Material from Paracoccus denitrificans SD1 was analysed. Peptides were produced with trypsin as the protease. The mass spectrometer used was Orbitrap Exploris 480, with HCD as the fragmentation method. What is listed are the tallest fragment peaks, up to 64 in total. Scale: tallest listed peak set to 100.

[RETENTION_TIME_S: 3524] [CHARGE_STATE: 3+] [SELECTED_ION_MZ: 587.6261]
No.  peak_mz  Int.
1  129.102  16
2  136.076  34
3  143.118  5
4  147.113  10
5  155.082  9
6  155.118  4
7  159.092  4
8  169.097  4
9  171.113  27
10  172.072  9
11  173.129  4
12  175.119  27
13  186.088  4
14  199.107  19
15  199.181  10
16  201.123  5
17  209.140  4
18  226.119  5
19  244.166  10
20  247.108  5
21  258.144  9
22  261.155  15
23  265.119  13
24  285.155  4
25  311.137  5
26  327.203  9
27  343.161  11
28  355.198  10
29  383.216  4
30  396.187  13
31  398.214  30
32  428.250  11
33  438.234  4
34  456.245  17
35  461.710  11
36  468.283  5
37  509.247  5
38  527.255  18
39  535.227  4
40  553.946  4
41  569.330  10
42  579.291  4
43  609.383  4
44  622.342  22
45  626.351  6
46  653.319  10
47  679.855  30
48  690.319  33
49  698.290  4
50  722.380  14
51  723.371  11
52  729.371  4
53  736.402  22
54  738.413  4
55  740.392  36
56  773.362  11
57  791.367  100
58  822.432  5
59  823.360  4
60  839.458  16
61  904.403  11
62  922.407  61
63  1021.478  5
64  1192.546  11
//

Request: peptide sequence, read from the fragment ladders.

Taking the precursor at m/z 587.6261 with its charge of 3+, we get a neutral mass of 1759.856 Da.

y series, read from the C-terminus, beginning at water plus a proton (19.018):
y1 147.113: +128.095 = K
y(n) 261.155: +114.042 = maybe N, or G + G
y(n) 398.214: +137.059 = H
y(n) 527.255: +129.041 = E
y(n) 690.319: +163.064 = Y
y(n) 791.367: +101.048 = T
y(n) 922.407: +131.040 = M
y(n) 1021.478: +99.071 = V
y(n) 1192.546: +171.068 = tentatively G + N, order unknown
Subtracting the last y ion from MH+: 568.32 = an unread stretch

b ladder (N-terminus first), start = proton (1.007):
b2 199.107: +198.100 = tentatively P + T, order unknown
b4 343.161: +144.054 = tentatively G + S, order unknown
b5 456.245: +113.084 = L/I
b6 569.330: +113.085 = L/I
b7 626.351: +57.021 = G
b8 740.392: +114.041 = N
b9 839.458: +99.066 = V

Combined: [198.100 Da][144.054 Da]LLGNVMTYEH[114.042 Da]K. These steps give only the mass of each gap. Leu and Ile weigh the same, so both are written L.

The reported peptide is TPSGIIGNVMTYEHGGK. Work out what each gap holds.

198.100 = TP (calculated 198.100)
144.054 = SG (calculated 144.053)
114.042 = GG (calculated 114.043)
The peptide's calculated mass is 1759.856 Da.

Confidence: 99%
Assigned peaks: 791.367: y7; 922.407: y8; 740.392: b8; 136.076: imm. Y; 690.319: y6; 398.214: y4; 171.113: a2; 199.107: b2; 527.255: y5; 456.245: b5; 839.458: b9; 129.102: y1-18; 261.155: y3; 722.380: b8-18; 265.119: internal TY; 396.187: y7(2+); 343.161: b4; 904.403: y8-18; 1192.546: y11; 428.250: a5; 723.371: b8-17; 461.710: y8(2+); 773.362: y7-18; 147.113: y1; 653.319: y12(2+); 355.198: internal PSGI; 569.330: b6; 258.144: a3; 172.072: internal GN; 626.351: b7; 247.108: internal TY-18; 822.432: b9-17; 1021.478: y9; 509.247: y5-18; 468.283: internal PSGII; 438.234: b5-18; 285.155: internal IGN; 553.946: y16(3+)